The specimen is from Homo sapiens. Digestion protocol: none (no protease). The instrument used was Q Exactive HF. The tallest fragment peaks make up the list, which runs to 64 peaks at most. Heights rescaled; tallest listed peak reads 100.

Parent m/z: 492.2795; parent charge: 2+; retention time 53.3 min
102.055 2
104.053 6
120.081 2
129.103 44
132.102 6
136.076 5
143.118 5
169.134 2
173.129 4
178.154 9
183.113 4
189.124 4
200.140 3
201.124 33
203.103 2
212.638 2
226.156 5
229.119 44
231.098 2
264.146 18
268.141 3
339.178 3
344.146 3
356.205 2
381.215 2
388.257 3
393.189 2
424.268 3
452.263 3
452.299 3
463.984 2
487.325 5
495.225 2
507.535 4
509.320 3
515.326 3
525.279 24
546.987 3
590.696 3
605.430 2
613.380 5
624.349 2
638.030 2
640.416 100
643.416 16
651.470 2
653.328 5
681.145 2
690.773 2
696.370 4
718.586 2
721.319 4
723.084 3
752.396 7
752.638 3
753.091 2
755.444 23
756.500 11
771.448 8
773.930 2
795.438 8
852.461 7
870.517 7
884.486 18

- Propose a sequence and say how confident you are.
  VEDPRVVGI
Probability: 99%
Lower-ranked matches: none

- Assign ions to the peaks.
  102.055 imm(E), 132.102 y(1), 189.124 y(2), 201.124 a(2), 229.119 b(2), 344.146 b(3), 452.299 internal PRVV, 509.320 internal PRVVG, 640.416 y(6), 696.370 b(6), 755.444 y(7), 795.438 b(7), 852.461 b(8), 884.486 y(8)

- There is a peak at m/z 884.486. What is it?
  mz=884.486; ion=y(8); description=the last 8 residues (EDPRVVGI), charge 1+

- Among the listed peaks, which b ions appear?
  b2, b3, b6, b7 and b8.

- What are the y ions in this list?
  y1, y2, y6, y7 and y8.

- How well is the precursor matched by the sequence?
  Calculated m/z 492.2796 implies an error of -0.3 ppm.